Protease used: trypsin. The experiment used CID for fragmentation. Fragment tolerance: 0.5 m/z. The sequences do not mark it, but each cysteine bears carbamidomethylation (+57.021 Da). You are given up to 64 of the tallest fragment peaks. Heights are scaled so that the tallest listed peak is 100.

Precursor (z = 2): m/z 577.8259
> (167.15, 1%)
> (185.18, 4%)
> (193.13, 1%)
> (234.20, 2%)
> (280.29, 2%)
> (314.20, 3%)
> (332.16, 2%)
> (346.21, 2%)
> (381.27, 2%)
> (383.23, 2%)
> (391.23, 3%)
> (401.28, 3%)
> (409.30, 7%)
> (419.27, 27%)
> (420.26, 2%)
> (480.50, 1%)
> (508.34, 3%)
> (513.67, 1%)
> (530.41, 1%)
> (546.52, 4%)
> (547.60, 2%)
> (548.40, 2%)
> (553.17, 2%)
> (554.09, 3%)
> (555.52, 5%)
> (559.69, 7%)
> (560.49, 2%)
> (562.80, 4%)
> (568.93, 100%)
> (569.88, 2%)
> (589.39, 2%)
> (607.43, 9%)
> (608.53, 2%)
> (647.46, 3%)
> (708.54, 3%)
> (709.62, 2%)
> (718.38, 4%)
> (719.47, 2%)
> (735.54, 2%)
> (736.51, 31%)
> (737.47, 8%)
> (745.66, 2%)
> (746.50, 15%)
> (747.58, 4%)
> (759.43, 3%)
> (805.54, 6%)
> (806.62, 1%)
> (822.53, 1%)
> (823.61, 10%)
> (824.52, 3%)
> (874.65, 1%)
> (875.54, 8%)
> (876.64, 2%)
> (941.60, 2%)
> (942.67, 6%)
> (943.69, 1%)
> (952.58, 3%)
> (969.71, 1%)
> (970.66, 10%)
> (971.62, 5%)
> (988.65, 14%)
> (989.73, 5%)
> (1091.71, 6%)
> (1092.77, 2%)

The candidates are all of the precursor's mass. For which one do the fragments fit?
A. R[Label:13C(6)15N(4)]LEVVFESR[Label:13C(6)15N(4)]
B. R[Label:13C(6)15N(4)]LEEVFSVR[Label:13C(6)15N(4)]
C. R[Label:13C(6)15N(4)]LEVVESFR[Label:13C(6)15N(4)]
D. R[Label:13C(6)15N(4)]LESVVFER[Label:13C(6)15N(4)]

C
Matched b and y ions by option: 12 for A, 7 for B, 15 for C and 9 for D.

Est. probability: 0.99
Peaks accounted for: 568.93 parent-H2O^2+, 736.51 b6, 419.27 y3, 746.50 y6, 988.65 y8, 970.66 b8, 823.61 b7, 607.43 b5, 737.47 b6 isotope, 875.54 y7, 409.30 b3, 805.54 b7-H2O, 942.67 a8, 989.73 y8 isotope, 747.58 y6 isotope, 185.18 y1, 708.54 a6, 647.46 y5, 391.23 b3-H2O, 314.20 y2-H2O, 401.28 y3-H2O, 952.58 b8-H2O, 508.34 b4, 824.52 b7 isotope, 420.26 y3 isotope, 589.39 b5-H2O, 608.53 b5 isotope, 332.16 y2, 876.64 y7 isotope, 806.62 b7-H2O isotope